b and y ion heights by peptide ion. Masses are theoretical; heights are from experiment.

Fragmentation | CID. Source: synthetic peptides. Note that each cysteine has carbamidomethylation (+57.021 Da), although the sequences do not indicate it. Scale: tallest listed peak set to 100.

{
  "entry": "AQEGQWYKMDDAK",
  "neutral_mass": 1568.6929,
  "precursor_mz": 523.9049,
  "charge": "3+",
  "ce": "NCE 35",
  "peak_list": [[685.8059,100.00,"y11++"],[676.7824,21.66,"b11++"],[621.2846,18.80,"y10++"],[200.1030,9.75,"b2"],[218.1499,7.75,"y2"],[329.1456,2.85,"b3"],[749.8352,1.49,"y12++"],[514.2256,1.26,"b5"],[619.2690,1.21,"b10++"],[496.2352,0.82,"b8++"],[592.7739,0.79,"y9++"],[435.7049,0.79,"y7++"],[579.2443,0.72,"y5"],[333.1768,0.69,"y3"],[863.3682,0.63,"b7"],[354.1733,0.46,"y6++"],[561.7555,0.43,"b9++"],[707.3392,0.42,"y6"],[700.3049,0.27,"b6"],[448.2038,0.25,"y4"],[386.1670,0.25,"b4"],[991.4632,0.18,"b8"],[167.0921,0.15,"y3++"],[870.4026,0.14,"y7"],[1056.4819,0.07,"y8"],[290.1258,0.03,"y5++"],[147.1128,0.01,"y1"],[1184.5405,0.01,"y9"]]
}

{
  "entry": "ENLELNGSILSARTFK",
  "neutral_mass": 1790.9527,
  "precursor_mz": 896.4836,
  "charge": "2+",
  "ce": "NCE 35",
  "peak_list": [[822.4832,100.00,"y7"],[831.9623,92.68,"y15++"],[709.3992,76.37,"y6"],[1193.6637,74.90,"y11"],[823.4308,61.77,"b15++"],[774.9409,57.86,"y14++"],[857.4000,53.76,"b8"],[1306.7478,46.31,"y12"],[1079.6207,44.12,"y10"],[935.5673,32.74,"y8"],[653.8775,31.35,"y12++"],[622.3671,31.32,"y5"],[486.2195,31.23,"b4"],[718.3988,28.00,"y13++"],[1022.5993,22.96,"y9"],[1645.8544,20.29,"b15"],[468.2873,19.73,"y8++"],[1435.7904,14.59,"y13"],[770.3679,14.03,"b7"],[540.3140,12.48,"y10++"],[551.3300,12.26,"y4"],[357.1768,12.12,"b3"],[713.3464,11.13,"b6"],[970.4840,10.49,"b9"],[395.2289,8.87,"y3"],[1083.5681,7.81,"b10"],[294.1812,7.77,"y2"],[1498.7860,7.54,"b14"],[1397.7383,5.62,"b13"],[1170.6001,5.50,"b11"],[597.3355,4.87,"y11++"],[699.3728,4.28,"b13++"],[599.3035,4.17,"b5"],[1548.8744,3.59,"y14"],[1241.6372,3.45,"b12"],[1662.9174,2.57,"y15"]]
}

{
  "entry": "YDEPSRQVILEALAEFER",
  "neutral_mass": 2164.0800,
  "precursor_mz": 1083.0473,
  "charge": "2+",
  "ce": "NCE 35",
  "peak_list": [[835.4308,100.00,"y7"],[1330.6637,56.30,"b11"],[1190.6416,49.71,"y10"],[1417.7686,42.38,"y12"],[1714.8646,40.87,"b15"],[451.2299,39.67,"y3"],[1990.9757,33.35,"b17"],[964.4734,31.25,"y8"],[1289.7100,29.79,"y11"],[1401.7009,19.85,"b12"],[651.3097,18.80,"y5"],[764.3937,17.33,"y6"],[1514.7849,16.08,"b13"],[975.4531,15.41,"b8"],[748.3260,14.73,"b6"],[1201.6212,14.49,"b10"],[1585.8220,14.45,"b14"],[787.4385,13.68,"y13++"],[830.9545,13.22,"y14++"],[1077.5575,13.12,"y9"],[1001.5156,12.48,"y17++"],[505.1929,9.66,"b4"],[876.3846,8.33,"b7"],[580.2725,8.25,"y4"],[1088.5371,6.67,"b9"],[757.8961,5.72,"b13++"],[665.8355,5.12,"b11++"],[995.9915,4.77,"b17++"],[701.3541,4.60,"b12++"],[793.4147,4.28,"b14++"],[1861.9331,3.61,"b16"],[931.4702,3.38,"b16++"],[857.9360,2.92,"b15++"],[645.3586,2.85,"y11++"],[592.2249,2.10,"b5"],[601.3142,1.90,"b10++"],[539.2824,1.64,"y9++"],[544.7722,1.59,"b9++"],[709.3879,1.43,"y12++"],[408.1401,1.17,"b3"],[1757.9545,0.91,"y15"],[304.1616,0.39,"y2"],[1573.8696,0.31,"y13"],[1660.9017,0.24,"y14"]]
}

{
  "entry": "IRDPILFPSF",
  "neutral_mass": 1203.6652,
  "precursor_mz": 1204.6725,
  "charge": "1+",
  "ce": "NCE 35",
  "peak_list": [[855.5087,100.00,"b7"],[385.2194,95.80,"b3"],[1039.5935,66.65,"b9"],[708.4403,53.71,"b6"],[497.2395,21.91,"y4"],[595.3562,21.59,"b5"],[820.4603,21.47,"y7"],[1091.5884,11.19,"y9"],[350.1711,9.42,"y3"],[952.5615,8.55,"b8"],[723.4076,8.09,"y6"],[935.4873,5.48,"y8"],[610.3235,4.85,"y5"],[482.2722,2.64,"b4"]]
}

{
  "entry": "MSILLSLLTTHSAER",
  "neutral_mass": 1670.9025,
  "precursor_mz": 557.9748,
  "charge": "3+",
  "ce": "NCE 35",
  "peak_list": [[727.4223,100.00,"y13++"],[770.9383,56.54,"y14++"],[614.3383,52.29,"y11++"],[670.8802,51.86,"y12++"],[401.1961,13.67,"y7++"],[514.2802,13.60,"y9++"],[457.7382,10.92,"y8++"],[445.2479,7.22,"b4"],[332.1638,7.16,"b3"],[219.0798,6.43,"b2"],[801.3849,5.86,"y7"],[462.2307,5.30,"y4"],[599.2896,4.45,"y5"],[605.8469,3.93,"b11++"],[700.3373,3.83,"y6"],[300.1484,2.21,"y5++"],[914.4690,2.14,"y8"],[350.6723,1.94,"y6++"],[871.5322,1.74,"b8"],[645.3640,1.68,"b6"],[758.4481,1.25,"b7"],[375.1987,1.20,"y3"],[304.1616,0.79,"y2"],[175.1190,0.74,"y1"],[684.8814,0.65,"b13++"],[749.4027,0.55,"b14++"],[649.3629,0.35,"b12++"],[972.5798,0.31,"b9"],[1027.5531,0.10,"y9"],[1114.5851,0.07,"y10"],[557.7962,0.06,"y10++"],[1073.6274,0.06,"b10"],[558.3320,0.03,"b5"],[188.1030,0.03,"y3++"]]
}

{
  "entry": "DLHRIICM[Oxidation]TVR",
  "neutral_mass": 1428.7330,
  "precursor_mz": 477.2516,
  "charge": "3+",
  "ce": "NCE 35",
  "peak_list": [[601.3182,100.00,"y9++"],[532.7888,29.34,"y8++"],[682.3011,15.90,"y5"],[375.2350,15.68,"y3"],[522.2704,11.00,"y4"],[522.2783,11.00,"b4"],[454.7383,10.24,"y7++"],[454.7422,10.24,"b7++"],[366.1772,8.27,"b3"],[635.3624,8.13,"b5"],[318.1848,6.64,"b5++"],[341.6542,4.32,"y5++"],[795.3851,3.75,"y6"],[261.6389,3.74,"y4++"],[261.6428,3.74,"b4++"],[229.1183,3.69,"b2"],[398.1962,3.48,"y6++"],[748.4464,3.45,"b6"],[175.1190,2.99,"y1"],[528.2599,2.19,"b8++"],[578.7837,2.01,"b9++"],[274.1874,1.91,"y2"],[908.4692,1.36,"y7"],[908.4771,1.36,"b7"],[628.3179,0.90,"b10++"],[657.8603,0.59,"y10++"],[188.1212,0.06,"y3++"],[1055.5125,0.03,"b8"]]
}

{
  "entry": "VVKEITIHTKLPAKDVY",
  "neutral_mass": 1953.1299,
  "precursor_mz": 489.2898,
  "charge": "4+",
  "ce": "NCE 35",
  "peak_list": [[586.3271,100.00,"y10++"],[586.0049,38.55,"y15+++"],[346.6843,23.13,"y6++"],[692.3614,16.28,"y6"],[619.0278,11.74,"y16+++"],[558.6698,11.40,"b15+++"],[421.5992,10.31,"b11+++"],[391.2205,9.94,"y10+++"],[814.4564,9.70,"y14++"],[693.3930,9.31,"y12++"],[575.3531,9.28,"b10++"],[524.2715,8.39,"y4"],[182.0812,7.93,"y1"],[520.3275,7.28,"b14+++"],[631.8952,7.09,"b11++"],[511.3057,5.15,"b9++"],[199.1441,5.10,"b2"],[805.4454,5.09,"y7"],[642.8691,5.04,"y11++"],[453.9501,4.86,"b12+++"],[517.7977,4.79,"y9++"],[403.2263,4.73,"y7++"],[428.9152,4.53,"y11+++"],[595.3086,4.39,"y5"],[460.7818,4.10,"b8++"],[456.2816,4.04,"b4"],[670.4134,3.63,"b6"],[500.2924,2.90,"y13+++"],[779.9876,2.84,"b14++"],[749.9351,2.81,"y13++"],[783.4974,2.34,"b7"],[467.2738,2.16,"y8++"],[569.3657,1.70,"b5"],[543.3066,1.63,"y14+++"],[591.6926,1.47,"b16+++"],[462.5977,1.13,"y12+++"],[281.1496,1.10,"y2"],[383.9045,1.04,"b10+++"],[327.2391,0.97,"b3"],[715.9401,0.84,"b13++"],[933.5404,0.79,"y8"],[920.5564,0.57,"b8"],[335.7103,0.51,"b6++"],[396.1765,0.49,"y3"],[837.5011,0.44,"b15++"],[1034.5880,0.40,"y9"],[1021.6041,0.35,"b9"],[341.2062,0.16,"b9+++"],[298.1579,0.10,"y5++"],[262.6394,0.10,"y4++"],[1262.7831,0.08,"b11"],[878.5038,0.07,"y15++"],[1171.6470,0.05,"y10"],[680.4216,0.04,"b12++"],[285.1865,0.04,"b5++"],[311.8517,0.03,"y8+++"],[307.5237,0.02,"b8+++"]]
}

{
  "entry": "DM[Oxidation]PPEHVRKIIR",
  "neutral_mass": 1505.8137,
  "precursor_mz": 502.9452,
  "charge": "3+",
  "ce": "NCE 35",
  "peak_list": [[622.8829,100.00,"y10++"],[263.0696,11.66,"b2"],[574.3566,6.86,"y9++"],[461.3089,2.97,"y7++"],[525.8302,1.05,"y8++"],[392.7794,0.59,"y6++"],[175.1190,0.56,"y1"],[343.2452,0.55,"y5++"],[666.8583,0.54,"b11++"],[360.1224,0.48,"b3"],[457.1751,0.46,"b4"],[201.1472,0.40,"y3++"],[489.7267,0.39,"b8++"],[553.7742,0.38,"b9++"],[529.3820,0.35,"y4"],[265.1947,0.33,"y4++"],[586.2177,0.29,"b5"],[288.2030,0.24,"y2"],[411.6762,0.22,"b7++"],[401.2871,0.20,"y3"],[610.3162,0.17,"b10++"],[696.4006,0.10,"y11++"],[362.1420,0.09,"b6++"],[723.2767,0.08,"b6"],[784.5516,0.08,"y6"],[822.3451,0.07,"b7"],[685.4832,0.06,"y5"],[921.6105,0.04,"y7"],[978.4462,0.02,"b8"],[1050.6531,0.01,"y8"]]
}

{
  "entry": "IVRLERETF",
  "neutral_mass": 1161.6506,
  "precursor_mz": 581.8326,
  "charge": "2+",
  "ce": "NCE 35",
  "peak_list": [[794.4043,100.00,"y6"],[499.2931,98.29,"b8++"],[611.3875,96.58,"b5"],[552.2776,96.04,"y4"],[448.7693,89.40,"b7++"],[384.2480,63.13,"b6++"],[369.2609,53.76,"b3"],[475.7563,33.30,"y7++"],[681.3203,31.08,"y5"],[525.2905,25.61,"y8++"],[482.3449,22.78,"b4"],[267.1339,17.49,"y2"],[213.1598,16.28,"b2"],[166.0863,7.80,"y1"],[341.1638,7.39,"y5++"],[767.4886,5.65,"b6"],[396.1765,2.88,"y3"],[950.5054,2.74,"y7"],[306.1974,1.64,"b5++"],[997.5789,1.21,"b8"],[896.5312,0.52,"b7"]]
}

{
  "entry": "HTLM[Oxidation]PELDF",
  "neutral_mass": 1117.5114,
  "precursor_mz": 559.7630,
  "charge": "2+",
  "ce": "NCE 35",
  "peak_list": [[838.4128,100.00,"b7"],[499.2333,92.43,"b4"],[620.2926,82.03,"y5"],[953.4397,79.44,"b8"],[281.1132,49.80,"y2"],[477.2235,31.47,"b8++"],[725.3287,24.80,"b6"],[419.7100,15.91,"b7++"],[394.1973,10.96,"y3"],[166.0863,10.75,"y1"],[767.3280,4.63,"y6"],[363.1680,3.35,"b6++"],[352.1979,2.30,"b3"],[523.2399,1.31,"y4"],[239.1139,0.78,"b2"],[880.4121,0.31,"y7"],[596.2861,0.26,"b5"]]
}

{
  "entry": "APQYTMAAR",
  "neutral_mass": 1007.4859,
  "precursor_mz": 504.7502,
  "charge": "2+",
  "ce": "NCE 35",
  "peak_list": [[469.2317,100.00,"y8++"],[712.3447,40.92,"y6"],[840.4033,32.25,"y7"],[549.2814,28.25,"y5"],[420.7053,18.60,"y7++"],[460.2191,14.61,"b4"],[448.2337,14.50,"y4"],[317.1932,11.66,"y3"],[246.1561,7.11,"y2"],[561.2667,5.42,"b5"],[169.0972,4.50,"b2"],[297.1557,3.80,"b3"],[834.3815,3.55,"b8"],[175.1190,3.26,"y1"],[763.3444,2.71,"b7"],[692.3073,2.33,"b6"],[275.1443,1.57,"y5++"],[937.4560,0.76,"y8"],[224.6205,0.15,"y4++"]]
}

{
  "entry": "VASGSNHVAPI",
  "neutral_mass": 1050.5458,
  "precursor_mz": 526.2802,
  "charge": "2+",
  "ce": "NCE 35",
  "peak_list": [[823.4057,100.00,"b9"],[229.1547,63.43,"y2"],[460.7329,20.89,"b10++"],[881.4476,13.72,"y9"],[441.2274,9.19,"y9++"],[752.3686,7.53,"b8"],[300.1918,4.64,"y3"],[653.3002,4.27,"b7"],[794.4155,3.73,"y8"],[476.7460,3.08,"y10++"],[171.1128,2.28,"b2"],[737.3940,1.85,"y7"],[412.2065,1.75,"b9++"],[920.4584,1.44,"b10"],[650.3621,1.34,"y6"],[315.1663,1.26,"b4"],[952.4847,1.18,"y10"],[402.1983,1.14,"b5"],[258.1448,1.11,"b3"],[399.2602,0.72,"y4"],[536.3191,0.46,"y5"],[327.1537,0.35,"b7++"],[516.2413,0.25,"b6"],[369.2007,0.25,"y7++"]]
}